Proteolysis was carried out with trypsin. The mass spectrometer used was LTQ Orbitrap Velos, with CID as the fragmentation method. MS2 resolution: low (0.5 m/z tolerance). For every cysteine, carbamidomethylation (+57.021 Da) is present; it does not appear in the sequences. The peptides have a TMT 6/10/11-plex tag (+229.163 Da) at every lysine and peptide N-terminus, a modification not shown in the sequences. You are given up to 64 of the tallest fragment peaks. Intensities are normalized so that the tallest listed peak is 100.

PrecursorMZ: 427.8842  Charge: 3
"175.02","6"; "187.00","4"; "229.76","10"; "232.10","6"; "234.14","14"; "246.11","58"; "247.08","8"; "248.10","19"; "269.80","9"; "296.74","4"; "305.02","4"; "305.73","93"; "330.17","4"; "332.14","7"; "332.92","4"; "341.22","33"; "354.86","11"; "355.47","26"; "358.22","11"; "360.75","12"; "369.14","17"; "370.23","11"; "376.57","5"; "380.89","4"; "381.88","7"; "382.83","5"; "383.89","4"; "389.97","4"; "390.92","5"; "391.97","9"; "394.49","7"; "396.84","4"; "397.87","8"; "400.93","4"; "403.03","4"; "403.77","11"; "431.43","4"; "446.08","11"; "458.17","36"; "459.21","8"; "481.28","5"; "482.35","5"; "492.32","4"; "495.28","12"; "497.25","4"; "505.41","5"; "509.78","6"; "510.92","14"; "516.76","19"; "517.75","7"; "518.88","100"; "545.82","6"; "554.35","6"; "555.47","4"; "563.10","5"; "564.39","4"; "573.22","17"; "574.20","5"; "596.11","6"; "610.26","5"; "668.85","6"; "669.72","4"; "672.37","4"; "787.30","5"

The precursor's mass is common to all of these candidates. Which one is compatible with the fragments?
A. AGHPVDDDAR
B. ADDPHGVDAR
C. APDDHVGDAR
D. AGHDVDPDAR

Candidate D.

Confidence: 0.99
Assignments: 175.02 [y1+], 229.76 [y4++], 246.11 [y2+], 248.10 [b3++], 305.73 [b4++], 330.17 [a2+], 355.47 [b5++], 358.22 [b2+], 403.77 [b6-H2O++], 458.17 [y4+], 459.21 [y4+ 13C], 495.28 [b3+], 518.88 [b8++], 554.35 [b9++], 573.22 [y5+], 574.20 [y5+ 13C], 610.26 [b4+], 672.37 [y6+], 787.30 [y7+]